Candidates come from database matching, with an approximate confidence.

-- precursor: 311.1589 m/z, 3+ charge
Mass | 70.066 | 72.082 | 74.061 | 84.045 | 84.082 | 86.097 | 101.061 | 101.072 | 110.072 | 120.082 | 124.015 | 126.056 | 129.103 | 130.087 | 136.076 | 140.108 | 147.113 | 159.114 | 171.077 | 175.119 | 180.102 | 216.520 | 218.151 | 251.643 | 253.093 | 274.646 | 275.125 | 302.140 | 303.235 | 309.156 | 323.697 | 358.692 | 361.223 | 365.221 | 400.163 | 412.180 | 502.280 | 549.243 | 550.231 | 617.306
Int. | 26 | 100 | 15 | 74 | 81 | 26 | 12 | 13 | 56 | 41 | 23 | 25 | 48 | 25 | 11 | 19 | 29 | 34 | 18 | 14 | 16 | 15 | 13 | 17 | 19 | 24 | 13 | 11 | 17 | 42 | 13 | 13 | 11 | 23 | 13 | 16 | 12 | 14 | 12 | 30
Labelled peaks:
- imm(V), 72.082
- y1(2+), 74.061
- imm(Q-NH3), 84.045
- imm(K-NH3), 84.082
- a1, 101.072
- imm(H), 110.072
- imm(F), 120.082
- y1-H2O, 129.103
- y1-NH3, 130.087
- y1, 147.113
- y2, 218.151
- y4(2+), 251.643
- DH internal, 253.093
- b5-H2O(2+), 275.125
- y5(2+), 309.156
- y6(2+), 358.692
- y3, 365.221
- DHF internal, 400.163
- b4-H2O, 412.180
- y4, 502.280
- b5-H2O, 549.243
- b5-NH3, 550.231
- y5, 617.306
Proposed sequence: QSVDHFAK
Confidence: confident, 99%
Elemental formula: C41H62N12O13
Bonds covered: 6 of 7
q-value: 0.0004
Protein: eIF5-mimic protein 1 (BZW2, Q9Y6E2)
Taxon: Homo sapiens
Precursor neutral mass: 930.455 Da

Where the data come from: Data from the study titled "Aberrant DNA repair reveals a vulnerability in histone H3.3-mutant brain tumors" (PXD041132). The origin of the sample is Homo sapiens. Experimental condition: strain: U2OS; material: cells (histone gel bands from total extract). The peptides result from digestion with trypsin. Spectra from Q Exactive HF, fragmentation method HCD.